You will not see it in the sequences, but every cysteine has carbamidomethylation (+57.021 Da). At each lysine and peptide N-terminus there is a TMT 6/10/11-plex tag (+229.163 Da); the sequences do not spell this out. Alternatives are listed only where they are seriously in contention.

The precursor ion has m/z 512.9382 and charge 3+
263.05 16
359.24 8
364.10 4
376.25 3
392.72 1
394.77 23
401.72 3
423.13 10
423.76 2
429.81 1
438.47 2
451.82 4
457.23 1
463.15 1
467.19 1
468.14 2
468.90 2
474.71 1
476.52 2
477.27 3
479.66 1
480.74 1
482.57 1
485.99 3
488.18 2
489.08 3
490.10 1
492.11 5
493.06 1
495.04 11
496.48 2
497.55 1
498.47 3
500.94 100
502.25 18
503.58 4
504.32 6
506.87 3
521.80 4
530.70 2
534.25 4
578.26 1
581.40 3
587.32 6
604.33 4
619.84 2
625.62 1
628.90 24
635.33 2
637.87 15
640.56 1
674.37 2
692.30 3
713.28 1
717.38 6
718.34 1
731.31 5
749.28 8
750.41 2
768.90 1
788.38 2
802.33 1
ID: SVGMIAGGTGITPM(+15.99) (90%)
PTMs: oxidation on M14
Monoisotopic mass: 1535.7890 Da
Precursor mass error: +2.4 ppm
Matched intensity: 45%
Cleavages seen: 9 of 13
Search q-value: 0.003
Taxon: Homo sapiens
Observed mass: 1535.793 Da
Specificity: one end was not made by the enzyme
Labelled peaks: 263.05 [y2]; 359.24 [b5 2+]; 364.10 [y3]; 394.77 [b6 2+]; 423.13 [b7 2+]; 451.82 [b8 2+]; 477.27 [y4]; 502.25 [b9 2+]; 521.80 [b10-H2O 2+]; 534.25 [y5]; 604.33 [b4]; 628.90 [b12-H2O 2+]; 637.87 [b12 2+]; 692.30 [y7]; 717.38 [b5]; 718.34 [b5 iso1]; 731.31 [y8-H2O]; 749.28 [y8]; 750.41 [y8 iso1]

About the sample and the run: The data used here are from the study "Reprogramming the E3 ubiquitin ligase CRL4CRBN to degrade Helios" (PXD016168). Sample species: Homo sapiens. Sample details: run type: fraction series; strain: Jurkat; material: cells; health: T-cell acute lymphoblastic leukemia cell line; time: 4 hours; tmt channels: vehicle (DMSO) x3, ALV1 1 µM, ALV2 1 µM; fraction: 2. Digested with trypsin. Spectra were acquired by CID fragmentation; the instrument was Orbitrap Fusion Lumos. Low-resolution MS/MS; allow 0.5 m/z on fragment masses.